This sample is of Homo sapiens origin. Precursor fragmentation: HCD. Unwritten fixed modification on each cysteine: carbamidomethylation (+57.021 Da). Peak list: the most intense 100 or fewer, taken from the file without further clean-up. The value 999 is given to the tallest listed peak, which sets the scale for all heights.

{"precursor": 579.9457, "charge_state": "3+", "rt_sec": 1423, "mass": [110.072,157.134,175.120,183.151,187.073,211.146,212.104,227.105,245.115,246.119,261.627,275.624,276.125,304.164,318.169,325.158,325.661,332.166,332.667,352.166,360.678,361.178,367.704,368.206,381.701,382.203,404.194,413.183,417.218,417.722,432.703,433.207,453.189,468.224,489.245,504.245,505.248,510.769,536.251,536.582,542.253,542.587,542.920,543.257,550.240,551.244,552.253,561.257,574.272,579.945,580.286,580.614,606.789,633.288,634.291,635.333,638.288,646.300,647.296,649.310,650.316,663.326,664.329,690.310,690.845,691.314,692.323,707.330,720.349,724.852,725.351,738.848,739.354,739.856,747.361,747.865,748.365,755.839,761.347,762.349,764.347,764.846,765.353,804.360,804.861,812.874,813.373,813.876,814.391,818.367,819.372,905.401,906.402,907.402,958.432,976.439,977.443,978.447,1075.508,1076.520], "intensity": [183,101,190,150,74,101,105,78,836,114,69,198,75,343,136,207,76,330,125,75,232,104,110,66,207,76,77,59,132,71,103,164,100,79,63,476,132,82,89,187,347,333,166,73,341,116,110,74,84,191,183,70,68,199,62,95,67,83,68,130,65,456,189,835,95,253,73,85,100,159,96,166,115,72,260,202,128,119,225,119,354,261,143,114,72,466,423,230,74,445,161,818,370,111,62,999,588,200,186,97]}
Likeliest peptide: LPNSNHVASGAGEAEER, 99%
Elemental formula: C70H112N24O28
Calculated monoisotopic mass: 1736.8078 Da
Share of listed intensity explained: 73%
Protein match: Protein PML (PML, P29590)
Protein positions: 539-555
Species: Homo sapiens
Annotation: 110.07 (imm H), 175.12 (y1), 183.15 (a2), 187.07 (int(GE)), 211.15 (b2), 212.10 (int(PN)), 304.16 (y2), 332.17 (b6²⁺), 332.67 (b6²⁺ isotope), 381.70 (b7²⁺), 382.20 (b7²⁺ isotope), 413.18 (int(PNSN)), 417.22 (b8²⁺), 417.72 (b8²⁺ isotope), 433.21 (y3), 453.19 (int(NSNH)), 489.25 (b10²⁺), 504.25 (y4), 505.25 (y4 isotope), 542.25 (y16³⁺), 542.59 (y16³⁺ isotope), 542.92 (y16³⁺ 2nd isotope), 543.26 (y16³⁺ 3rd isotope), 550.24 (int(PNSNH)), 551.24 (int(PNSNH) isotope), 574.27 (parent-NH3³⁺), 579.95 (parent³⁺), 606.79 (y12²⁺), 633.29 (y5), 634.29 (y5 isotope), 635.33 (a6), 646.30 (b6-NH3), 649.31 (int(PNSNHV)), 650.32 (int(PNSNHV) isotope), 663.33 (b6), 664.33 (b6 isotope), 690.31 (y6), 691.31 (y6 isotope), 692.32 (y6 2nd isotope), 707.33 (y14²⁺), 755.84 (y15-NH3²⁺), 761.35 (y7), 762.35 (y7 isotope), 764.35 (y15²⁺), 764.85 (y15²⁺ isotope), 765.35 (y15²⁺ 2nd isotope), 804.36 (y16-NH3²⁺), 804.86 (y16-NH3²⁺ isotope), 812.87 (y16²⁺), 813.37 (y16²⁺ isotope), 813.88 (y16²⁺ 2nd isotope), 818.37 (y8), 819.37 (y8 isotope), 905.40 (y9), 906.40 (y9 isotope), 907.40 (y9 2nd isotope), 958.43 (y10-H2O), 976.44 (y10), 977.44 (y10 isotope), 978.45 (y10 2nd isotope), 1075.51 (y11), 1076.52 (y11 isotope)